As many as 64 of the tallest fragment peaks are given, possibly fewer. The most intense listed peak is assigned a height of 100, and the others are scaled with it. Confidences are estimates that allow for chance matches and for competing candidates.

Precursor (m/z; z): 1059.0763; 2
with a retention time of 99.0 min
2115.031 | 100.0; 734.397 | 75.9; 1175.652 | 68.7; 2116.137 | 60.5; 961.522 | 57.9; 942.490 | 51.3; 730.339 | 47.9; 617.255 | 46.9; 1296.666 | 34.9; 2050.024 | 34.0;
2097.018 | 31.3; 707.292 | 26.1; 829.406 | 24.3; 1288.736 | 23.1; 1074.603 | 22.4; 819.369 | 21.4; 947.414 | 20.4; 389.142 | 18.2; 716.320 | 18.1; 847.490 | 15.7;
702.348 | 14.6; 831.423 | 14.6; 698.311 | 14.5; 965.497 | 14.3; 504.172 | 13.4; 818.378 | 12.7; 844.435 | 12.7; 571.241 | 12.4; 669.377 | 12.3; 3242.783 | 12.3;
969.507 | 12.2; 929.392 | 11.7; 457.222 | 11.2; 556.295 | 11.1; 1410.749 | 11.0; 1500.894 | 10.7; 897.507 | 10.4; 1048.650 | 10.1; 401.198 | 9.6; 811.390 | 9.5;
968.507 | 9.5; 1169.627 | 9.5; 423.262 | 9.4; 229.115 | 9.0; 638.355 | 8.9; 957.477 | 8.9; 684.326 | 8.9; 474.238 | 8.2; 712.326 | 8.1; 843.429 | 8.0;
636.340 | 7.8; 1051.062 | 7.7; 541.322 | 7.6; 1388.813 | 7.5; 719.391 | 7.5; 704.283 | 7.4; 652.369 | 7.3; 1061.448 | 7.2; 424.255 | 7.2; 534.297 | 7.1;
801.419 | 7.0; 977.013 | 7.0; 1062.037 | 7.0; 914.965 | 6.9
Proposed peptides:
- LC[Carbamidomethyl]DLDLVITLNIPFETLK, near certain, 98%
Modified residues: carbamidomethylation on C2
Error: -5.2 ppm
Share of listed intensity explained: 41%
Cleavages seen: 9 of 17
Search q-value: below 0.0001
Protein match: Adenylate kinase 4, mitochondrial (AK4, Q0VCP1)
Precursor neutral mass: 2116.138 Da
Order not fixed by the main ion series: L1-D3, L4-D5, P13-K18
Marked peaks: b3 (389.142) | internal DLDL (457.222) | internal C[Carbamidomethyl]DLD (504.172) | b5 (617.255) | b6-H2O (712.326) | b6 (730.339) | y6 (734.397) | b7-H2O (811.390) | b7 (829.406) | y7 (847.490) | b8 (942.490) | y8 (961.522) | y9 (1074.603) | y10 (1175.652) | y11 (1288.736) | y13 (1500.894)

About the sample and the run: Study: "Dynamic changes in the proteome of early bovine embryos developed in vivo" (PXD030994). This one is from Bos taurus. Recorded for this sample: strain: Holstein (donor dams); material: pooled embryos; setting: developed in vivo; time: blastocyst. For digestion, trypsin was used. MS/MS acquired on timsTOF Pro.